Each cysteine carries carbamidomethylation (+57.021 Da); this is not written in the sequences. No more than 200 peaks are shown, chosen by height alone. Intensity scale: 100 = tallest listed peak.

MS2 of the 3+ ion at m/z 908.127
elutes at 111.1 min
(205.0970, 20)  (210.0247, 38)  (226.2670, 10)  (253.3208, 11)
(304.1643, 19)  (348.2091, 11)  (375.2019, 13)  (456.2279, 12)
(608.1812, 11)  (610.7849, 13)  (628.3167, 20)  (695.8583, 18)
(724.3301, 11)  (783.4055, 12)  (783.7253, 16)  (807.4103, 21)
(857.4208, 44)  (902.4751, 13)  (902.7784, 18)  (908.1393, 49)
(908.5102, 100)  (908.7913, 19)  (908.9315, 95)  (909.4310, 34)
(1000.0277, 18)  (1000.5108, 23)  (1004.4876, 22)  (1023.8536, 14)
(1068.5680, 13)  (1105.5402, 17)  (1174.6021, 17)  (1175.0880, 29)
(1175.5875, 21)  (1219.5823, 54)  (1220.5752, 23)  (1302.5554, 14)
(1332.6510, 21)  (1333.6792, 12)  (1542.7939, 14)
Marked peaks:
b2 205.0970
b3 304.1643
b4 375.2019
y4 456.2279
y6 628.3167
b13++ 695.8583
b7 724.3301
y8 857.4208
y18++ 1000.0277
y9 1004.4876
y19++ 1068.5680
y10 1105.5402
y21++ 1174.6021
y11 1219.5823
y11 iso1 1220.5752
y12 1332.6510
Ranking:
1) FGVAPDHPEVKNVINTFTQTAHSGR, very strong
PTMs: none | Chemical formula: C120H184N36O37 | Backbone bonds with an ion: 12 of 24 | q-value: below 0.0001 | Protein match: NADPH:adrenodoxin oxidoreductase, mitochondrial (FDXR, P22570) | Protein's organism: Homo sapiens

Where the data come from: The study covers Homo sapiens and Mus musculus. Proteins were digested with trypsin. Instrument = Q Exactive.